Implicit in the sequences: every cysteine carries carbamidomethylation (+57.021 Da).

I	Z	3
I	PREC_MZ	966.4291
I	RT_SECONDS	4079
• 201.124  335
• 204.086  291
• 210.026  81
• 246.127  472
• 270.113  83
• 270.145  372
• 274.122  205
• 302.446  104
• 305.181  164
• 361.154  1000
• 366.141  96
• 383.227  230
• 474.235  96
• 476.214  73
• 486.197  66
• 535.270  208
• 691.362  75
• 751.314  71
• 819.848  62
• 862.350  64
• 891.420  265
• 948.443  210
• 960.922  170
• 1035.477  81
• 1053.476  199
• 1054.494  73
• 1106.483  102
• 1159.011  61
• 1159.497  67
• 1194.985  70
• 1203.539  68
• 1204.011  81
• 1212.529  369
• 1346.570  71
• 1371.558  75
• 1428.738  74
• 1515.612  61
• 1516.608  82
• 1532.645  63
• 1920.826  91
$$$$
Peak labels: y3 +TGK = 305.181, y5 +TE = 535.270, y7 +GV = 691.362, y10 +SGW(+31.99) = 1053.476, y18 = 1920.826, y18(2+) = 960.922, y21(2+) +GSF = 1106.483, y23(2+) +PD = 1212.529, b2 +TV = 201.124, b3 +C = 361.154, b4 +L = 474.235, y8-18 = 891.420, y9-18 = 948.443, y10-18 = 1035.477, y23-17(2+) = 1204.011, internal CL-28 = 246.127, internal CL = 274.122, internal ISGW(+31.99) = 476.214
Peptide: TVCLPDGSFPSGSECHISGW(+31.99)GVTETGK
P(correct): 0.40
Lower-ranked matches: none of these (0.60)

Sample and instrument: In terms of species, the sample is from Homo sapiens. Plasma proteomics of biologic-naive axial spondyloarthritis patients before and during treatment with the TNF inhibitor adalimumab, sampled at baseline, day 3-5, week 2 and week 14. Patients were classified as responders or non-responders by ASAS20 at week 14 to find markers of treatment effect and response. The sample: material: depleted plasma; treatment: adalimumab; clinical group: axial spondyloarthritis, responder. The enzyme used for digestion was trypsin. The peptides were measured on Q Exactive HF.